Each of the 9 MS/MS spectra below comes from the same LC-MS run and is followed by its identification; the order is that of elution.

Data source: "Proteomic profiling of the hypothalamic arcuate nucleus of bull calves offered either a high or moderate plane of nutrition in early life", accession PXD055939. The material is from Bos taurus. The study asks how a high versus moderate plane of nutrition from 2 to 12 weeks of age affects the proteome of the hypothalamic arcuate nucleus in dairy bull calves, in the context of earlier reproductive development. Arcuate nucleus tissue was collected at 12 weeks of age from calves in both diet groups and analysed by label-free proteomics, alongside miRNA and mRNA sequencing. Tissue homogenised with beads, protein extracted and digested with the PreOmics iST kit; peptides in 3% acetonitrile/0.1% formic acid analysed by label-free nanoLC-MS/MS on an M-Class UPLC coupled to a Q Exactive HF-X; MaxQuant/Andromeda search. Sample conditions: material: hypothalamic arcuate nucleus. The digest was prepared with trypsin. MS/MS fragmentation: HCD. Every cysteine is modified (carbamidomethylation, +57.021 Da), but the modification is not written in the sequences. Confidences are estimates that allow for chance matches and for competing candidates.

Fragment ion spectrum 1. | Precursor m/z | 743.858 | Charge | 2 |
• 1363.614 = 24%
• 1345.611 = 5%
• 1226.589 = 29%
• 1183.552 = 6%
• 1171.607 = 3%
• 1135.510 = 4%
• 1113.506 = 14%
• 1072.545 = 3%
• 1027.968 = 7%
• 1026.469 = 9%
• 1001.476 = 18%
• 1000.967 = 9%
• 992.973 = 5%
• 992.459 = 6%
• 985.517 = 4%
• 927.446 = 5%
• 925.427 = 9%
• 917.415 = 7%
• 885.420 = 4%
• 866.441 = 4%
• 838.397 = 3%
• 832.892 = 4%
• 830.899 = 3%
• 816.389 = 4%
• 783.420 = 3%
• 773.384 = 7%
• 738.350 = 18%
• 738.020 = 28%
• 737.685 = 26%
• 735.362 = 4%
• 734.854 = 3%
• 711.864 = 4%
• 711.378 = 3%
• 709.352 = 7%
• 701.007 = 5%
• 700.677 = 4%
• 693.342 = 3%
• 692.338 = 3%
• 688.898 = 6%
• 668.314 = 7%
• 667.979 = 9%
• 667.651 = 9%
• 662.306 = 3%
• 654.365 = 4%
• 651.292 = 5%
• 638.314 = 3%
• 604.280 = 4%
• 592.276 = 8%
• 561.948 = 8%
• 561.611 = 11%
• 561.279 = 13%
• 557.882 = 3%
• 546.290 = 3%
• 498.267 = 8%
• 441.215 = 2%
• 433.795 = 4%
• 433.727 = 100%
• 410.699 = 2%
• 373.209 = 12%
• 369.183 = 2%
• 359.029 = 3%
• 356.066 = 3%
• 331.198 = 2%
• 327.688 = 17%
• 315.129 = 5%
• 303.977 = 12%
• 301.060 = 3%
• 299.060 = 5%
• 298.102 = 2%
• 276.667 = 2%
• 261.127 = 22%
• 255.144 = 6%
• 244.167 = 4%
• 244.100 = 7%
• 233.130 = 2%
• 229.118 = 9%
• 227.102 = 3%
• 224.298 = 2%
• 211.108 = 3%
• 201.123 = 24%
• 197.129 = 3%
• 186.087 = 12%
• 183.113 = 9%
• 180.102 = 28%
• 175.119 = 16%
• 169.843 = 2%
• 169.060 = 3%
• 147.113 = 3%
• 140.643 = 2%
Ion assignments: y1 (147.113), y2 (244.167), y3 (331.198), y5 (546.290), y6 (709.352), y7 (838.397), y8 (925.427), y9 (1026.469), y10 (1113.506), y11 (1226.589), b2 (261.127), y7-H2O++ (410.699), b2-CH4SO (197.129), a2 (233.130), precursor-CH4SO++ (711.864), precursor-H2O++ (734.854), precursor-H2O++ 13C (735.362)
Rank 1: LM[Oxidation]LSTSEYSQSPK
Reliability: 0.99
Not ruled out: nothing close
Mods: oxidation on M2
From protein: TP53-binding protein 1 (TP53BP1, E1BDS6)

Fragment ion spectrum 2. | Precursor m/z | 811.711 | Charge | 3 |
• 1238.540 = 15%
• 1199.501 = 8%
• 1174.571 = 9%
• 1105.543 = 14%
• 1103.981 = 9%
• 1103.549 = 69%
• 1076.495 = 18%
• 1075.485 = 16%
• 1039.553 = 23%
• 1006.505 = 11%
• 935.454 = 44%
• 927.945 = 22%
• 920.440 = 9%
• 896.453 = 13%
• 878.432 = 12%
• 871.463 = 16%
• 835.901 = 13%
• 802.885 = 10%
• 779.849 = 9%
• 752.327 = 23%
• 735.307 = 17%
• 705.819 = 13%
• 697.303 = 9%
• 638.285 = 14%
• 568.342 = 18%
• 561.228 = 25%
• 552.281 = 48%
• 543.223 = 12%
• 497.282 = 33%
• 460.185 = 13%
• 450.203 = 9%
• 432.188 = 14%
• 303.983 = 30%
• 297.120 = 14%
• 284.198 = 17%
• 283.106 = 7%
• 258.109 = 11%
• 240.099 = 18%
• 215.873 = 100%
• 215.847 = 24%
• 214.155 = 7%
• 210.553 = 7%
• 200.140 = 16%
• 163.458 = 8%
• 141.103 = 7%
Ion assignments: y6 (568.342), y8 (878.432), y9 (935.454), y10 (1006.505), y11 (1103.549), y11++ (552.281), y17++ (835.901), y19++ (927.945), b2 (258.109), y9-CH4SO (871.463), y11-CH4SO (1039.553), b2-H2O (240.099), b3-H2O (297.120), b4-H2O (460.185), b5-H2O (561.228), b12-NH3 (1199.501)
Rank 1: EQGYTPSGPGNQNPAGM[Oxidation]YPVAGPK
Reliability: 0.90
Not ruled out: nothing close
Mods: oxidation on M17
From protein: LIM domain containing preferred translocation partner in lipoma (LPP, A0AAA9U1Y4)

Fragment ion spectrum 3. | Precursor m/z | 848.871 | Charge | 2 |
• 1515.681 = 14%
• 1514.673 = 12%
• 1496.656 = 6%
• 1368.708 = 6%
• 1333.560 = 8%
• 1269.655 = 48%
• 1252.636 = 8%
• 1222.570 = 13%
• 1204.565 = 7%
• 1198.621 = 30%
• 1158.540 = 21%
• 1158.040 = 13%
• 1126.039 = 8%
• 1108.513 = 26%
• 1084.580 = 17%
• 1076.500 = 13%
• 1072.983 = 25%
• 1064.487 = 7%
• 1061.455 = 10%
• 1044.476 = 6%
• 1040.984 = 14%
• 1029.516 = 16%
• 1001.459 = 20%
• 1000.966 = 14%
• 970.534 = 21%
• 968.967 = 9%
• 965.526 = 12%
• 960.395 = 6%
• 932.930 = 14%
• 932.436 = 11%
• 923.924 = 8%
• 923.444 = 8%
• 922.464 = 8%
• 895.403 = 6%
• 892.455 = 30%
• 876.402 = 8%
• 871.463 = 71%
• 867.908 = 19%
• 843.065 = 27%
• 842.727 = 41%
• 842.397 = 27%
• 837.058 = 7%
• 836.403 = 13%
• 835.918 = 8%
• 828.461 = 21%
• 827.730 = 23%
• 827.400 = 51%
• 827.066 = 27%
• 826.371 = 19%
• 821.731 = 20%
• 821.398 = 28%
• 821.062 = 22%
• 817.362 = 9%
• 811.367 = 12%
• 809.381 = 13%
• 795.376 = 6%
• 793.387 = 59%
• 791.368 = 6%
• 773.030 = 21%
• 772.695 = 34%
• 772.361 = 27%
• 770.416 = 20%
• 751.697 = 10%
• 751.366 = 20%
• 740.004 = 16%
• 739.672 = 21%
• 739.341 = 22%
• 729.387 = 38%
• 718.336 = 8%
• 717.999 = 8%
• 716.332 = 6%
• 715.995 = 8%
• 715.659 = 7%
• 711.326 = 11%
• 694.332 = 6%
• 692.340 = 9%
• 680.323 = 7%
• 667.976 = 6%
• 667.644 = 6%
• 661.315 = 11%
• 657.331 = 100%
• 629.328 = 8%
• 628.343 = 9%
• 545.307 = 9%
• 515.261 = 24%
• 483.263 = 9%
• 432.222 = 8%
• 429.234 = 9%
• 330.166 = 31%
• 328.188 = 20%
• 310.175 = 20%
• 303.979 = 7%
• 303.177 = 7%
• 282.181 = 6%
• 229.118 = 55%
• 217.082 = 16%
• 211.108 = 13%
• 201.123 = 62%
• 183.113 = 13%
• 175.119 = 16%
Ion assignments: y2 (310.175), y8 (960.395), y9 (1061.455), y12 (1333.560), y14-H2O (1515.681)
Rank 1: YSINSATFDDSGEYK
Reliability: 0.90
Not ruled out: nothing close
Mods: none
Another precursor seems to contribute: EVVAGSHELGQDYEHVTM[Oxidation]LQER, charge 3, m/z 848.40; its peaks: y1 (175.119), b2 (229.118), b3 (328.188), y3 (432.222), y4 (545.307), y5 (692.340), y6 (793.387), b8 (809.381), y7 (892.455), b9 (922.464), y8 (1029.516), b12 (1222.570), b14 (1514.673)

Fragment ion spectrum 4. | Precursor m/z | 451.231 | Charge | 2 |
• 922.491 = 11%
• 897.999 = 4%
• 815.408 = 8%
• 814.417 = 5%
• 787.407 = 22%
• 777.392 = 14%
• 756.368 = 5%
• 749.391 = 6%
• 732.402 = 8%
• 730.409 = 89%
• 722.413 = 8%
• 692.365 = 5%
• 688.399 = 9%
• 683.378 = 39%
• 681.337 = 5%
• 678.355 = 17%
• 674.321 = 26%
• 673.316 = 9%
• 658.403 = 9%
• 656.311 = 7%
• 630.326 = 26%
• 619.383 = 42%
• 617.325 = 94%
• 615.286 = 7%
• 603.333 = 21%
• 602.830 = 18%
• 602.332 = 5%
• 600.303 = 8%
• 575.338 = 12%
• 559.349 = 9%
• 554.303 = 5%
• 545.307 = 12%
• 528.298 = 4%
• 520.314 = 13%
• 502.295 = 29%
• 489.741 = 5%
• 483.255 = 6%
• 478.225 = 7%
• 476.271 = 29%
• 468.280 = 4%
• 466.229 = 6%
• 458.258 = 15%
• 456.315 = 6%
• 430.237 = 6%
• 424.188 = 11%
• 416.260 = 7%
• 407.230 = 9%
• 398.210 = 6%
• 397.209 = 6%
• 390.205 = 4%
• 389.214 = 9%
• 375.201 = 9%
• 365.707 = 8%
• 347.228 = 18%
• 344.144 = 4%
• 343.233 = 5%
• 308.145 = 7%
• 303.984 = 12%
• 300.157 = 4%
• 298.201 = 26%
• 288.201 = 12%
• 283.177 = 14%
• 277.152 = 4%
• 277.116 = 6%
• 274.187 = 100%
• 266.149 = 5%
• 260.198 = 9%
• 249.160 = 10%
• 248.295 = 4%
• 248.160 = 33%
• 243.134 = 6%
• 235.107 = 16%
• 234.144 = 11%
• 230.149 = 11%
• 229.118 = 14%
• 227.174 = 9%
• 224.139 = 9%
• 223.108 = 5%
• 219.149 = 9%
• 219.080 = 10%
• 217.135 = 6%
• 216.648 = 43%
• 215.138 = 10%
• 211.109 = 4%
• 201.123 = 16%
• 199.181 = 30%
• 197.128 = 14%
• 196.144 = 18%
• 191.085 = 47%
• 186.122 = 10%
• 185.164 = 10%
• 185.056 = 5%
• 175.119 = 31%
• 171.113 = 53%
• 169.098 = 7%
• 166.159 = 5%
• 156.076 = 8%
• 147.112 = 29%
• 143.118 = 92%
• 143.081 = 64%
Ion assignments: y1 (147.112), y2 (260.198), y3 (407.230), y4 (520.314), y5 (683.378), y6 (814.417), b2 (219.080), y3-CH4SO (343.233), y3-NH3 (390.205), y4-CH4SO (456.315), y5-CH4SO (619.383), a2 (191.085)
Rank 1: SMYLM[Oxidation]IK
Reliability: 0.90
Not ruled out: nothing close
Mods: oxidation on M5
From protein: Dehydrogenase/reductase SDR family member 6 (BDH2, Q3T046)

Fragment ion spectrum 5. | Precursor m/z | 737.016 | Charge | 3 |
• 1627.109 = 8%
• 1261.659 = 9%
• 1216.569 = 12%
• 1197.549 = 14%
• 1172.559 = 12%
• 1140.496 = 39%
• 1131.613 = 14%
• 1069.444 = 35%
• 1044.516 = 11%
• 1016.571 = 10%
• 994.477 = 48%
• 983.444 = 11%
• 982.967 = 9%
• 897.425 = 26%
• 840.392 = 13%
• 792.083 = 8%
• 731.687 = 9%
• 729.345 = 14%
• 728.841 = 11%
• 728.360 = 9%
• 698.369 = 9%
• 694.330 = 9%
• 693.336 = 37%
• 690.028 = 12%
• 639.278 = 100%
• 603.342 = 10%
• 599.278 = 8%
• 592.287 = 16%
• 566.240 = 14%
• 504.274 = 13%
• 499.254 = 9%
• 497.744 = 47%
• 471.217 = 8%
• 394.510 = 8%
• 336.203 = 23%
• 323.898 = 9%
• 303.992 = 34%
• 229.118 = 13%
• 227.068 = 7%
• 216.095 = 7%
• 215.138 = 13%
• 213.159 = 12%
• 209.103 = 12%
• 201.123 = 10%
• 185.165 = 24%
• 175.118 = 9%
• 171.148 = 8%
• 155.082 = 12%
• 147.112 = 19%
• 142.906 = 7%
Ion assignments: y1 (175.118), y5 (592.287), y6 (693.336), y8 (897.425), y9 (994.477), y9++ (497.744), b2 (229.118), b8-NH3 (983.444), b10-H2O (1197.549), b10-H2O++ (599.278), a2 (201.123)
Rank 1: IDQEIHTYNTPGFTGCLSR
Reliability: 0.90
Not ruled out: nothing close
Mods: only the fixed ones
From protein: Contactin associated protein 2 (CNTNAP2, A0A3Q1MPR3)

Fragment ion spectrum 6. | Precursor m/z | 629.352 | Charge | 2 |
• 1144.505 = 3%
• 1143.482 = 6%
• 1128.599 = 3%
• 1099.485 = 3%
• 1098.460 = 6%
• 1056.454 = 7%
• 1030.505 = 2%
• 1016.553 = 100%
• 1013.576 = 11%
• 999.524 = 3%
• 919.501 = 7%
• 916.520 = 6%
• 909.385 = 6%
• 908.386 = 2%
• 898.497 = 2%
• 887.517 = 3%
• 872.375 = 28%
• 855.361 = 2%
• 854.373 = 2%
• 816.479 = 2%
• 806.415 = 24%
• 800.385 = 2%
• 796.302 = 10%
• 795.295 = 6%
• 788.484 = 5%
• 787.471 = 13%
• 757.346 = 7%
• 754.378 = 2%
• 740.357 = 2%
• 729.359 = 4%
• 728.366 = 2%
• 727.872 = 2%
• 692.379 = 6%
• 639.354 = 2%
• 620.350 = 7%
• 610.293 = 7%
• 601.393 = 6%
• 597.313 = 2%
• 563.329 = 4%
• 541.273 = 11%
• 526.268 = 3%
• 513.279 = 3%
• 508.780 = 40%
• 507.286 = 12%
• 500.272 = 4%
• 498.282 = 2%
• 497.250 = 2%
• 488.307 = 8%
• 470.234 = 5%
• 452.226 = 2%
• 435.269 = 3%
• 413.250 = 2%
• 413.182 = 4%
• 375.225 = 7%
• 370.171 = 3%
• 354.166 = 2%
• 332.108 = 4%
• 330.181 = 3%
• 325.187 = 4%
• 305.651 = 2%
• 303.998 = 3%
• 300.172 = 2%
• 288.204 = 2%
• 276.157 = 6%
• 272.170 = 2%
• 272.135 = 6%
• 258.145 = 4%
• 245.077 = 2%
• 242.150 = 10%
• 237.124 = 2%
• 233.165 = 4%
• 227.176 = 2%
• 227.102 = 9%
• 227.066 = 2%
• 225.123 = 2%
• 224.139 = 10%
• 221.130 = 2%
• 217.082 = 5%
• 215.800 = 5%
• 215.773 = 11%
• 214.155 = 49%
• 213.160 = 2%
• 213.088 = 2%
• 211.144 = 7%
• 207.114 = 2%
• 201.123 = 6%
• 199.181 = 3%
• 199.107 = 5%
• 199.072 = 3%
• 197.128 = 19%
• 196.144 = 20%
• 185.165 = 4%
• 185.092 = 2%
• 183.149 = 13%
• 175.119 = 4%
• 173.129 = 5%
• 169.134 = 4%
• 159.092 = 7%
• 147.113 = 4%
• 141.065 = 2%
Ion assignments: y1 (175.119), y2 (288.204), y3 (435.269), y4 (563.329), y5 (692.379), y6 (806.415), y7 (919.501), y8 (1016.553), y8++ (508.780), b2 (242.150), y8-NH3 (999.524), y8-NH3++ (500.272), b2-H2O (224.139), b2-NH3 (225.123), a2 (214.155), precursor-H2O++ (620.350), int PLN (325.187), int PLNEQF (729.359)
Rank 1: QIPLNEQFLR
Reliability: 0.99
Not ruled out: nothing close
Mods: none
Another precursor seems to contribute: RDPTASEDPEWILVEK, charge 3, m/z 628.98; its peaks: y1 (147.113), b2 (272.135), y2 (276.157), y3 (375.225), b4 (470.234), y4 (488.307), b5 (541.273), y5 (601.393), b7 (757.346), y6 (787.471), b8 (872.375), y9 (1128.599)

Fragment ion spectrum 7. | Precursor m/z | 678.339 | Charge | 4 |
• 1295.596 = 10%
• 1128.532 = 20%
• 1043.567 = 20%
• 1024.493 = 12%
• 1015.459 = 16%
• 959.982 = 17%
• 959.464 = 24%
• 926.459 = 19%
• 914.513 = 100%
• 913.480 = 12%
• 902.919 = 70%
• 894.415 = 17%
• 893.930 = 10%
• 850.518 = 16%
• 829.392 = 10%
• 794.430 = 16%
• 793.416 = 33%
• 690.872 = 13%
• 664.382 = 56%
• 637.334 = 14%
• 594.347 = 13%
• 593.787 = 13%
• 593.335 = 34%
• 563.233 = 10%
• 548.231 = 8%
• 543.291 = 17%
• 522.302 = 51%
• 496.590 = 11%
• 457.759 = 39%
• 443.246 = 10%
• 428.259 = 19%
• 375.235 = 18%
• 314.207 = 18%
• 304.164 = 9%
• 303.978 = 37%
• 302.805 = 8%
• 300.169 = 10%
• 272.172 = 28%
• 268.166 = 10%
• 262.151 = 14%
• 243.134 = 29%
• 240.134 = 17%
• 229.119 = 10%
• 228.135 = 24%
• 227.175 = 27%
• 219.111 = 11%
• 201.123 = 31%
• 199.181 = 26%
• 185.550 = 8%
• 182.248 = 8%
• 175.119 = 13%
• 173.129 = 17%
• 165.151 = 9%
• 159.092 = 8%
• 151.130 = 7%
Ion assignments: y1 (175.119), y2 (262.151), y3 (375.235), y4 (522.302), y5 (593.335), y6 (664.382), y7 (793.416), b17++ (902.919), b18++ (959.464), b2-H2O (240.134), b17-NH3++ (894.415), b19-NH3++ (1015.459)
Rank 1: EKPELSEPSHLNGPSSDLEAAFLSR
Reliability: 0.90
Not ruled out: nothing close
Mods: none
From protein: non-specific serine/threonine protein kinase (WNK1, E1BN63)

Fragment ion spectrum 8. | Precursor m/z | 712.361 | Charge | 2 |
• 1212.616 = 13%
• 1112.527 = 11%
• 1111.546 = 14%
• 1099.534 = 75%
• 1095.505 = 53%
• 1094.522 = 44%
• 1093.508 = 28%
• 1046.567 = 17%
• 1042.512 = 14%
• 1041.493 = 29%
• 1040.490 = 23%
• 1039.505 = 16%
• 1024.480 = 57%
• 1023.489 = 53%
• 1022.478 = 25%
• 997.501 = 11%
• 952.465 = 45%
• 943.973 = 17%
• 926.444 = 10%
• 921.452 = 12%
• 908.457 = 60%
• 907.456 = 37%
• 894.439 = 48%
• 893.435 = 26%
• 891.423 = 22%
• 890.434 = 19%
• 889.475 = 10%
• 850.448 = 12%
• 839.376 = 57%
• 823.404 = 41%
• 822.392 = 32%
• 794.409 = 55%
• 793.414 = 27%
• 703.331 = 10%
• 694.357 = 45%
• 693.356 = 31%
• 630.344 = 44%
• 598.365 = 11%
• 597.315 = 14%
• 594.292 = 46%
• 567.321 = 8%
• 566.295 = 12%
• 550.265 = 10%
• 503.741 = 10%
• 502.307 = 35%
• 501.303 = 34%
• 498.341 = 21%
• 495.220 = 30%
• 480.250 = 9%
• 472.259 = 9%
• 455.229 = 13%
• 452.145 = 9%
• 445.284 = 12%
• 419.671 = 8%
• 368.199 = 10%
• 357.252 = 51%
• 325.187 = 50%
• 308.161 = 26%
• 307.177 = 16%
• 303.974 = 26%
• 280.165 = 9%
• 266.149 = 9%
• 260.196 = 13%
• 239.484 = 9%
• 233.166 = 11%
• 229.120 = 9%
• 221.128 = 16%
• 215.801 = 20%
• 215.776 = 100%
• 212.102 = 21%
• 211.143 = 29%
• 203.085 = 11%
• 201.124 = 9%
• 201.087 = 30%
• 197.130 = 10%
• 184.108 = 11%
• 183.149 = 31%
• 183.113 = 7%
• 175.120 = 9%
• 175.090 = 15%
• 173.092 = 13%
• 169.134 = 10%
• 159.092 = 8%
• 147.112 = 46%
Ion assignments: y1 (147.112), y4 (480.250), y7 (839.376), y8 (952.465), y9 (1099.534), y9++ (550.265), y10 (1212.616), b2 (212.102), b3 (325.187), b4 (472.259), b3-H2O (307.177), b3-NH3 (308.161), b4-NH3 (455.229), b5-H2O (567.321), b8-H2O (926.444), b9-H2O (1041.493), b10-H2O (1112.527), a2 (184.108)
Rank 1: NPLFITEEDAFK
Reliability: 0.99
Not ruled out: nothing close
Mods: none
Another precursor seems to contribute: DELHVVEAEAMNYEGSPIK, charge 3, m/z 711.01; its peaks: y2 (260.196), y3 (357.252), b4 (495.220), y5 (501.303), b5 (594.292), y6 (630.344), b6 (693.356), y7 (793.414), b8 (893.435), y8 (907.456), b9 (1022.478)

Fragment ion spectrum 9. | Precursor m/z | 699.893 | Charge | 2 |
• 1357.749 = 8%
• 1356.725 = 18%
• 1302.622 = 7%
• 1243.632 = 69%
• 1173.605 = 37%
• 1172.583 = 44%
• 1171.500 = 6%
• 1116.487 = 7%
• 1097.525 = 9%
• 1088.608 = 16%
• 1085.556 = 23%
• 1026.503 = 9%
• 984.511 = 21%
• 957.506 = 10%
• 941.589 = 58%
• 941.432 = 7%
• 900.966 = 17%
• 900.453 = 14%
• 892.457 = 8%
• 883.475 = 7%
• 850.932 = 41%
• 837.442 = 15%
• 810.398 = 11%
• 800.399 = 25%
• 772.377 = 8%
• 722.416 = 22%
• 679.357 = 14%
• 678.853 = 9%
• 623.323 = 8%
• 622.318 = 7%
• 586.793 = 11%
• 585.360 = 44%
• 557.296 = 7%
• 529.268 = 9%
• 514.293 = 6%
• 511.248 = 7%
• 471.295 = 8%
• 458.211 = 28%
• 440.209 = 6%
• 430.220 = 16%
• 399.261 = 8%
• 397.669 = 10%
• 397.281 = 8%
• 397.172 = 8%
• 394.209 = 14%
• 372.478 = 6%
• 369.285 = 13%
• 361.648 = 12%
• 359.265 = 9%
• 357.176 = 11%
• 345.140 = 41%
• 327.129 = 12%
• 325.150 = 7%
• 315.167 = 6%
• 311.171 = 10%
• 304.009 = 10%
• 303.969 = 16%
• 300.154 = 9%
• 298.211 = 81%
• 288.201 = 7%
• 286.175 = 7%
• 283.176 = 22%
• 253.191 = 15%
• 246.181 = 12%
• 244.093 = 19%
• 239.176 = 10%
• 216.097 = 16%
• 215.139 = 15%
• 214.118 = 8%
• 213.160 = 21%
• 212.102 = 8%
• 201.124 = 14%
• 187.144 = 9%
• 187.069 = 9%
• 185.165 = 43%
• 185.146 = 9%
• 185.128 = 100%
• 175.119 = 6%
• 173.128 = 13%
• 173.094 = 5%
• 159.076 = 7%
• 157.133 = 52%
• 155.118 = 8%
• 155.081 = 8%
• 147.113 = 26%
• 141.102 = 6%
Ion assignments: y1 (147.113), y8 (941.589), y8++ (471.295), y9 (1088.608), b2 (155.081), b3 (212.102), b4 (311.171), b5 (458.211), b5-CH4SO (394.209), a4 (283.176)
Rank 1: GPGVM[Oxidation]PPLLFLNK
Reliability: 0.90
Not ruled out: nothing close
Mods: oxidation on M5
From protein: Reticulon (RTN1, E1BP30)